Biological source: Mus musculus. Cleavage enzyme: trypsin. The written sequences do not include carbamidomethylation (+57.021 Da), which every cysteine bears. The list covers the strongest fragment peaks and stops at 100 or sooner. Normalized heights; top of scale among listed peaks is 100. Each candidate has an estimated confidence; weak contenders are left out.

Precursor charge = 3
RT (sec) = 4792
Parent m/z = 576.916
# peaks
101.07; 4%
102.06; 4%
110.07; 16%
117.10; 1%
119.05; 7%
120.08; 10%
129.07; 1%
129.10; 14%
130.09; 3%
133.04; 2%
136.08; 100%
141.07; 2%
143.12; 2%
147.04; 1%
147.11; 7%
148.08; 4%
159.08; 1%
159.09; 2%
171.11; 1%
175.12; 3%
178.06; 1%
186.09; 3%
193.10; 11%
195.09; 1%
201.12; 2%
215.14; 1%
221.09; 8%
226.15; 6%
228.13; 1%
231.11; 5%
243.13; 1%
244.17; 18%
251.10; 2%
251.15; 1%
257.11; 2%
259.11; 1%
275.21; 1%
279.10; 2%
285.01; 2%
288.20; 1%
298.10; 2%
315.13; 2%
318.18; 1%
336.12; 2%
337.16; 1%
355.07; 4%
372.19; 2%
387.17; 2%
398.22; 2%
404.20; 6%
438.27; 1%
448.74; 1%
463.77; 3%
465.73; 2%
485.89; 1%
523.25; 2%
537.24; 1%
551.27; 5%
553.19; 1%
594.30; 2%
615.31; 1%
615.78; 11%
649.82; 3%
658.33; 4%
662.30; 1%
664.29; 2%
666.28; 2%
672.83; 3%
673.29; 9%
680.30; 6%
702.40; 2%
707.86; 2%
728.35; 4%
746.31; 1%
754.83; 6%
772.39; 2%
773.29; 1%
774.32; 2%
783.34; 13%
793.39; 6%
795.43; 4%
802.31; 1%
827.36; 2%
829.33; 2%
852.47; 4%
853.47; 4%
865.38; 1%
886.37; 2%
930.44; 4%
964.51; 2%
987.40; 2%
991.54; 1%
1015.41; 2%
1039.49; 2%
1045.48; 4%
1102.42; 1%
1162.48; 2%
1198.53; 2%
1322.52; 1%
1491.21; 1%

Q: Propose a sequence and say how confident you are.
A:
#1 YGYDGQDHLEFCPK - 99%

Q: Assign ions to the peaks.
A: {"Imm-Q": 101.07, "Imm-E": 102.06, "Imm-H": 110.07, "Imm-F": 120.08, "y1-H2O": 129.10, "y1-NH3": 130.09, "Imm-C(cam)": 133.04, "Imm-Y": 136.08, "y1": 147.11, "internal GQ": 186.09, "a2": 193.10, "internal LE-CO": 215.14, "b2": 221.09, "y2-H2O": 226.15, "internal LE": 243.13, "y2": 244.17, "internal YD-CO": 251.10, "internal HL": 251.15, "internal YD": 279.10, "internal GYD": 336.12, "y3-NH3": 387.17, "y3": 404.20, "y7++": 465.73, "y8++": 523.25, "y4": 551.27, "y10++": 615.78, "y5-H2O": 662.30, "y11-H2O++": 664.29, "y11++": 673.29, "y12++": 754.83, "y13++": 783.34, "y6": 793.39, "y7": 930.44, "y8": 1045.48}

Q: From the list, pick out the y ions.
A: y1, y2, y3, y4, y6, y7, y8, y10, y11, y12 and y13.